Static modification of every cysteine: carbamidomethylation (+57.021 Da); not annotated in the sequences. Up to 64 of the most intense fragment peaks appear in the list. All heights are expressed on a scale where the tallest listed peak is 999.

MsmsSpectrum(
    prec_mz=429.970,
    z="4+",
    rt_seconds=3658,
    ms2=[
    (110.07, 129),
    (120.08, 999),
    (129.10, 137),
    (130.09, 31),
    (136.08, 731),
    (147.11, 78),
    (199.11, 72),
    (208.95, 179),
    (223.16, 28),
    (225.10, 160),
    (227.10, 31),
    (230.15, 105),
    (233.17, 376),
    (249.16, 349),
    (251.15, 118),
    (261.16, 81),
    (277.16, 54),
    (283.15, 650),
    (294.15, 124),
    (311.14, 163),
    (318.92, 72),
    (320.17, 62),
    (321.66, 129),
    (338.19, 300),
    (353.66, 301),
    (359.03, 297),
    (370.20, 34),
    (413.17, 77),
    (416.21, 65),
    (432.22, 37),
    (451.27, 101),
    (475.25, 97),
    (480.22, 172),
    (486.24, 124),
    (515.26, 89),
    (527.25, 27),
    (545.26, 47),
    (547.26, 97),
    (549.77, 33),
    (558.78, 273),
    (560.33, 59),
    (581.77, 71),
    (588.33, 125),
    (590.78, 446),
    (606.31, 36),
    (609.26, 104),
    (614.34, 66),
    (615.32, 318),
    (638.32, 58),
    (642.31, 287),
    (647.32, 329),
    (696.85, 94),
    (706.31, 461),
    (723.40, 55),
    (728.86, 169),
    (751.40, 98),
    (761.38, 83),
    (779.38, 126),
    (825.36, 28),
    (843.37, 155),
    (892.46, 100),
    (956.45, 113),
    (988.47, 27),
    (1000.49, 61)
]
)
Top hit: LFYLSHLHPEGEM[Oxidation]K (prob. 99%)
Modifications: oxidation on M13
Formula: C79H117N19O22S
Matched intensity: 88%
Cleavages seen: 11 of 13
Protein: Synaptotagmin-16 (SYT16, Q17RD7)
Order not shown by the fragments: L1-F2, G11-E12
Fragment annotation: immonium H 110.07, immonium F 120.08, y1-H2O 129.10, y1-NH3 130.09, immonium Y 136.08, y1 147.11, int PE-CO 199.11, int HL-CO 223.16, int SH 225.10, int PE 227.10, y2-CH4SO 230.15, a2 233.17, int YL-CO 249.16, int HL 251.15, b2 261.16, int YL 277.16, int FY-CO 283.15, y2 294.15, int FY 311.14, int LSH-H2O 320.17, y6-CH4SO^2+ 321.66, int LSH 338.19, y6^2+ 353.66, b9^3+ 370.20, int PEGE 413.17, y4-CH4SO 416.21, int LSHL 451.27, b12^3+ 475.25, y4 480.22, y12^3+ 486.24, y9-CH4SO^2+ 515.26, y5-CH4SO 545.26, y9^2+ 547.26, y10-CH4SO^2+ 558.78, y10-H2O^2+ 581.77, y10^2+ 590.78, y5 609.26, y11-CH4SO^2+ 615.32, y11-H2O^2+ 638.32, y6-CH4SO 642.31, y11^2+ 647.32, y12-CH4SO^2+ 696.85, y6 706.31, y12^2+ 728.86, y7-CH4SO 779.38, y7-H2O 825.36, y7 843.37, y8-CH4SO 892.46, y8 956.45

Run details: The origin of the sample is Homo sapiens. Cleaved with trypsin. Dissociation method: HCD.